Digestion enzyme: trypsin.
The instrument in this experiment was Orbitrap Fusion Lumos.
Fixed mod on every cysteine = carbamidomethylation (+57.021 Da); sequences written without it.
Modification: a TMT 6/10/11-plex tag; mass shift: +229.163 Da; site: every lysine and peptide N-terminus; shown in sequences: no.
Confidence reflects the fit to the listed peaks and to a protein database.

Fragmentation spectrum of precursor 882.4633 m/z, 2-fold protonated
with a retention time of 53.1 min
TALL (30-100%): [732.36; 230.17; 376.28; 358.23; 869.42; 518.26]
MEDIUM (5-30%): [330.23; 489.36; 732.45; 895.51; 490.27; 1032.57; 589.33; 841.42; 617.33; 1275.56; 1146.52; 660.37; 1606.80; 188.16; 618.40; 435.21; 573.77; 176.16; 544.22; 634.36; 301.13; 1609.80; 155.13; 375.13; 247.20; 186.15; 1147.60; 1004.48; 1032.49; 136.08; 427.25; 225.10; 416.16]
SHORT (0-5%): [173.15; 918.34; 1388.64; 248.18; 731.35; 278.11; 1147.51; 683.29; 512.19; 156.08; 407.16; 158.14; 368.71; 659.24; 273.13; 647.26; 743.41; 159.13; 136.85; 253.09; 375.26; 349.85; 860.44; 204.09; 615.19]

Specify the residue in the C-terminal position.
Lysine, i.e. K.

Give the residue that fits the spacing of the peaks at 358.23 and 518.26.
Gap of 160.03 observed, consistent with residue mass 160.03 for cysteine (C) with carbamidomethylation.

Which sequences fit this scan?
1. QCVDHYNEIK	0.99

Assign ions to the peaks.
y1 +K 376.28, y2 +I 489.36, y3 +E 618.40, y4 +N 732.45, y5 +Y 895.51, y6 +H 1032.57, y7 +D 1147.60, b1 +Q 358.23, b2 +C 518.26, b3 +V 617.33, b4 +D 732.36, b5 +H 869.42, b5++ 435.21, b6 +Y 1032.49, b7 +N 1146.52, b7++ 573.77, b8 +E 1275.56, b9 +I 1388.64, a1 330.23, a2 490.27, a3 589.33, a5 841.42, a6 1004.48, internal-DH-CO 225.10, internal-DH 253.09, internal-HY-CO 273.13, internal-YN 278.11, internal-HY 301.13, internal-CVD 375.13, internal-YNE 407.16, internal-DHY 416.16, internal-CVDH 512.19, internal-HYNE 544.22, immonium Y 136.08, tag ion 230.17